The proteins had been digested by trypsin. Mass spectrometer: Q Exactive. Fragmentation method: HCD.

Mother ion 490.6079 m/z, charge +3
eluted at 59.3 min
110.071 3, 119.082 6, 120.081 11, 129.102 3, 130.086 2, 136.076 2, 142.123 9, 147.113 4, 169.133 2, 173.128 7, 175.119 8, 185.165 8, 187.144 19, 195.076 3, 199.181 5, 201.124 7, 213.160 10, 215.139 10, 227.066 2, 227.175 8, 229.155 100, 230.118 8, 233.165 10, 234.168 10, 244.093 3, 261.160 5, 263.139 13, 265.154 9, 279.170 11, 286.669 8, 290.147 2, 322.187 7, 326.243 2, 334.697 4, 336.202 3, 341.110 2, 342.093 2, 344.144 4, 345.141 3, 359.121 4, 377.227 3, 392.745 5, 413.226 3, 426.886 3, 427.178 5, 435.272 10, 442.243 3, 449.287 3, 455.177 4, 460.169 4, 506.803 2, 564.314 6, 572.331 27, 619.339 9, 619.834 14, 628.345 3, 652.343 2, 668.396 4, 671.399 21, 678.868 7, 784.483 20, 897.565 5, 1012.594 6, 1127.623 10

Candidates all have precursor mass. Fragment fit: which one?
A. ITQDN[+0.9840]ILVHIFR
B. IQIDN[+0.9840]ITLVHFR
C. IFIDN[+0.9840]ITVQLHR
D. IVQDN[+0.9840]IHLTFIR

A. The matched b and y ions number 18 for A, 5 for B, 4 for C and 4 for D.

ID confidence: 99%
Marked peaks: H immonium (110.07), F immonium (120.08), y1 (175.12), int(LV-CO) (185.17), a2 (187.14), int(IL-CO) (199.18), int(LV) (213.16), b2 (215.14), int(IL) (227.18), int(IF-CO) (233.17), int(QD) (244.09), int(IF) (261.16), y4(2+) (286.67), y2 (322.19), int(ILV) (326.24), y5(2+) (336.20), int(DN[+0.9840]I) (344.14), int(TQD) (345.14), int(QDN[+0.9840]) (359.12), y6(2+) (392.75), y3 (435.27), y7(2+) (449.29), int(TQDN[+0.9840]) (460.17), y8(2+) (506.80), y9(2+) (564.31), y4 (572.33), y10-H2O(2+) (619.34), y10-NH3(2+) (619.83), y10(2+) (628.35), y5 (671.40), y11(2+) (678.87), y6 (784.48), y7 (897.57), y8 (1012.59), y9 (1127.62)